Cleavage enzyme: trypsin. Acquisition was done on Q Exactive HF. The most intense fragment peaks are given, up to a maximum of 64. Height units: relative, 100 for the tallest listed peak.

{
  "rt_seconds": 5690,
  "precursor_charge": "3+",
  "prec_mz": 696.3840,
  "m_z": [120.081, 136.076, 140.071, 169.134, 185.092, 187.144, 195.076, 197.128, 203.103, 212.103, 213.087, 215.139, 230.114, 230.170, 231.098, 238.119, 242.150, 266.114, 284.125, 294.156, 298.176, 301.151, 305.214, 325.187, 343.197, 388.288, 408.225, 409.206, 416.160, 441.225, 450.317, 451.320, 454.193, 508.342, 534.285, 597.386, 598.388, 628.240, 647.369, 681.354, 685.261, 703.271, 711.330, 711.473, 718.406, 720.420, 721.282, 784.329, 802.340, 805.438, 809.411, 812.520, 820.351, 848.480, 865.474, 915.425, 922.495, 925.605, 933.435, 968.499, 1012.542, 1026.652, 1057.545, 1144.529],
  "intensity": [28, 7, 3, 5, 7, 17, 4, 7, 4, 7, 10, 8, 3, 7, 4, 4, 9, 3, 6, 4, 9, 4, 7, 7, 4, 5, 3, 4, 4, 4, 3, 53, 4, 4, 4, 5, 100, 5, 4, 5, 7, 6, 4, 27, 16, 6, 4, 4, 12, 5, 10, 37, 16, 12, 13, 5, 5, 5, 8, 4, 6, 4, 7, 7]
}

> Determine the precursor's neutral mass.
It is 2086.130 Da, since (m/z − 1.00728) × 3 gives that value.

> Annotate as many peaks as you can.
F immonium = 120.081, int. TL-CO = 187.144, int. TL-H2O = 197.128, a2 = 203.103, int. QT-H2O = 212.103, b2-H2O = 213.087, int. TL = 215.139, int. QT = 230.114, b2 = 231.098, int. LQ = 242.150, b3-H2O = 284.125, intact tag = 305.214, int. LQT-H2O = 325.187, int. LQT = 343.197, y1 = 451.320, y2 = 598.388, b7-H2O = 703.271, y3 = 711.473, b7 = 721.282, b8-H2O = 802.340, y4 = 812.520, b8 = 820.351, b9-H2O = 915.425, y5 = 925.605, b9 = 933.435, y6 = 1026.652, b11-H2O = 1144.529

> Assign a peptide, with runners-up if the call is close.
ETAC[Carbamidomethyl]TTGVLQTLTLFK[TMTpro] (near certain)

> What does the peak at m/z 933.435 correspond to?
m/z: 933.435 | Ion: b9 | Description: the first 9 residues (ETACTTGVL), charge 1+

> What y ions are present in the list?
y1, y2, y3, y4, y5 and y6.